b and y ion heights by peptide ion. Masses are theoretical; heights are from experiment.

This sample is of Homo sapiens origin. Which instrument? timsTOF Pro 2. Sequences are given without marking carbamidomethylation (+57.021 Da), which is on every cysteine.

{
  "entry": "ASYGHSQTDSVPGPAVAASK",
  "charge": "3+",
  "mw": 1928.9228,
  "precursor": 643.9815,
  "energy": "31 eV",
  "mzs": [399.229,416.683,516.220,517.712,603.252,643.377,700.399,797.452,832.358,1034.417,1133.486],
  "intensities": [534,610,479,530,305,226,408,1000,372,390,271],
  "annotation": ["y9^2","b8^2","b5","b10^2","b6","y7","y8","y9","b8","b10","b11"]
}

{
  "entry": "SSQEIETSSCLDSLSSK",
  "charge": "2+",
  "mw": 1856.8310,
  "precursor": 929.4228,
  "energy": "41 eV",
  "mzs": [234.145,303.130,321.177,432.173,434.261,521.293,545.257,636.320,674.299,749.404,775.347,862.379,909.435,996.467,1083.499,1109.442,1184.546,1222.526,1313.589,1337.553,1426.673,1537.669],
  "intensities": [292,400,670,320,270,213,1000,225,228,160,327,542,252,252,218,252,370,140,200,195,262,52],
  "annotation": ["y2","b3","y3","b4","y4","y5","b5","y6","b6","y7","b7","b8","y8","y9","y10","b10","y11","b11","y12","b12","y13","b14"]
}

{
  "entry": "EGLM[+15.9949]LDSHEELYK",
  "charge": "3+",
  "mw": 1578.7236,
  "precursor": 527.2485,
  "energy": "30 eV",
  "mzs": [310.176,409.706,423.260,453.222,510.735,552.303,567.277,640.795,675.302,681.345,697.337,725.848,818.404,905.436,1020.463],
  "intensities": [622,917,543,136,874,262,539,1000,330,660,636,966,631,379,825],
  "annotation": ["y2","y6^2","y3","y7^2","y8^2","y4","y9^2","y10^2","b6","y5","y11^2","y12^2","y6","y7","y8"]
}

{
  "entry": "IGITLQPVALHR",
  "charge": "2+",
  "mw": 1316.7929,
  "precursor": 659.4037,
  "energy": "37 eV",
  "mzs": [312.178,385.245,425.262,496.299,498.329,595.367,626.387,692.420,820.479,933.563,1034.611],
  "intensities": [189,342,287,214,142,161,382,653,1000,218,272],
  "annotation": ["y2","b4","y3","y4","b5","y5","b6","y6","y7","y8","y9"]
}

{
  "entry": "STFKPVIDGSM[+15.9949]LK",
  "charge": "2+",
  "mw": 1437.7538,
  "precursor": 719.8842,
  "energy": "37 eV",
  "mzs": [494.264,551.286,561.303,666.313,779.397,878.465,888.483,975.518],
  "intensities": [569,479,366,379,448,759,379,1000],
  "annotation": ["y4","y5","b5","y6","y7","y8","b8","y9"]
}

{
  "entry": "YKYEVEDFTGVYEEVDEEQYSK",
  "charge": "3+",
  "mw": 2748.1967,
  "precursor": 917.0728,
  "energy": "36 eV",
  "mzs": [584.271,654.309,683.340,783.352,812.364,876.886,898.379,983.933,997.447,1074.478,1126.490],
  "intensities": [767,517,811,543,612,1000,741,965,819,517,939],
  "annotation": ["b4","y5","b5","y6","b13^2","b14^2","y7","b16^2","y8","b8","y9"]
}

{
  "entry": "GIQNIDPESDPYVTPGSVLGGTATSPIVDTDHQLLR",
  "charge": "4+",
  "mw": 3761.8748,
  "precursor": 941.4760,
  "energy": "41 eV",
  "mzs": [288.203,413.214,526.298,548.791,641.325,653.859,666.405,697.375,783.418,833.942,862.452,882.479,890.963,947.505,997.039,997.506,1040.555,1069.066,1069.480,1096.575,1117.592,1168.116,1329.596,1393.743,1428.664],
  "intensities": [334,604,469,504,472,509,199,383,501,418,490,291,1000,490,375,224,332,477,199,70,453,520,342,261,65],
  "annotation": ["y2","b4","b5","y9^2","b6","y11^2","y5","y12^2","y14^2","y15^2","y16^2","y7","y17^2","y18^2","y19^2","y8","y20^2","y21^2","b10","y9","y22^2","y23^2","b12","y12","b13"]
}

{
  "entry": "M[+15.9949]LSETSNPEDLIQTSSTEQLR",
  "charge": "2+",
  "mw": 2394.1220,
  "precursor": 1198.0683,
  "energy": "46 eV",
  "mzs": [578.249,733.384,779.324,1049.522,1346.614],
  "intensities": [476,530,596,1000,566],
  "annotation": ["b5","y6","b7","y9","b12"]
}

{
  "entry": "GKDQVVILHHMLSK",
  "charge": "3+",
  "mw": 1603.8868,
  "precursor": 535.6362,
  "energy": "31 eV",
  "mzs": [234.145,301.151,308.168,347.229,376.697,427.261,429.209,478.269,489.781,528.278,539.315,588.850,615.328,627.346,710.392,740.430,752.387,853.514,865.471,978.555,1077.624,1176.692],
  "intensities": [1000,246,348,206,383,179,571,254,171,398,352,354,729,227,483,156,77,271,294,258,260,131],
  "annotation": ["y2","b3","y5^2","y3","y6^2","b8^2","b4","y4","y8^2","b5","y9^2","y10^2","y5","b6","y12^2","b7","y6","b8","y7","y8","y9","y10"]
}